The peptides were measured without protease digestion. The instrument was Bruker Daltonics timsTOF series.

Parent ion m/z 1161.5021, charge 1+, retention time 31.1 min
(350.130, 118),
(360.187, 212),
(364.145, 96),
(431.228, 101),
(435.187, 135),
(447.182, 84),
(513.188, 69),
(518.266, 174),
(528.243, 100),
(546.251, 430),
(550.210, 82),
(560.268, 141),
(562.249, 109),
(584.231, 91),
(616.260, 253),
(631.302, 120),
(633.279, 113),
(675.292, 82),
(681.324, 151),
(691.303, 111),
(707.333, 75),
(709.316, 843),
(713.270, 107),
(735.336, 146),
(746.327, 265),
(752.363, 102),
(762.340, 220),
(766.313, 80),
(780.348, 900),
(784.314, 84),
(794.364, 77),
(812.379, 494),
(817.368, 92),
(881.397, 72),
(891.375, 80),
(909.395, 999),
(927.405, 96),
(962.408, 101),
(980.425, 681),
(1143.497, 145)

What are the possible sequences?
FSDPVYAEAY [99%]

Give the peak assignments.
616.260 = y5, 812.379 = y7, 927.405 = y8, 350.130 = b3, 447.182 = b4, 546.251 = b5, 709.316 = b6, 780.348 = b7, 909.395 = b8, 980.425 = b9, 364.145 = y3-H2O, 435.187 = y4-H2O, 794.364 = y7-H2O, 528.243 = b5-H2O, 691.303 = b6-H2O, 762.340 = b7-H2O, 891.375 = b8-H2O, 962.408 = b9-H2O, 681.324 = a6, 752.363 = a7, 881.397 = a8, 1143.497 = precursor-H2O, 360.187 = int PVY, 431.228 = int PVYA, 560.268 = int PVYAE, 631.302 = int PVYAEA